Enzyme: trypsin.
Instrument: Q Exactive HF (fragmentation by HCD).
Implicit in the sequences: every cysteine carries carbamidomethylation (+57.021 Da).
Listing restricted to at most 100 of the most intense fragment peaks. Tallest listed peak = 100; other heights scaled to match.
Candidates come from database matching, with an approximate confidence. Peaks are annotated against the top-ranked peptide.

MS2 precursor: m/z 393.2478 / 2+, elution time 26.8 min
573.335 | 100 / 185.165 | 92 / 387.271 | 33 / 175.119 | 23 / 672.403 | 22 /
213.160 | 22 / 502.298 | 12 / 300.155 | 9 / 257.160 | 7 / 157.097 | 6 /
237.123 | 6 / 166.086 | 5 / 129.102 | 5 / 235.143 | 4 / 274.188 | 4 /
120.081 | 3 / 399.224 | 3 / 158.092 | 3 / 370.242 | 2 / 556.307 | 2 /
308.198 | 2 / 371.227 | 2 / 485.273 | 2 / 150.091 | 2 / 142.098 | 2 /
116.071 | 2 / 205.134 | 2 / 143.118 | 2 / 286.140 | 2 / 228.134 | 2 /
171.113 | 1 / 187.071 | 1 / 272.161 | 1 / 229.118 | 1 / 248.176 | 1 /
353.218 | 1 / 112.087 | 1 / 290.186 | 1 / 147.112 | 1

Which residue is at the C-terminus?
The residue is arginine (R).

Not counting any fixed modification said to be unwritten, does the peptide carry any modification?
Modifications to report: none.

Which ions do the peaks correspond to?
imm(R-17) 112.087
VA-28 internal 143.118
y(1)-17 158.092
VA internal 171.113
y(1) 175.119
a(2) 185.165
AD internal 187.071
b(2) 213.160
DL internal 229.118
y(2)-17 257.160
y(2) 274.188
VAD internal 286.140
ADL internal 300.155
y(3)-17 370.242
a(4) 371.227
y(3) 387.271
b(4) 399.224
y(4)-17 485.273
y(4) 502.298
y(5)-17 556.307
y(5) 573.335
y(6) 672.403

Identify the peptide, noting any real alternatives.
LVADLVR - 99%

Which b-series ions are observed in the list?
b2 and b4.

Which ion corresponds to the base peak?
For m/z 573.335, the assignment is y(5): the last 5 residues (ADLVR), charge 1+.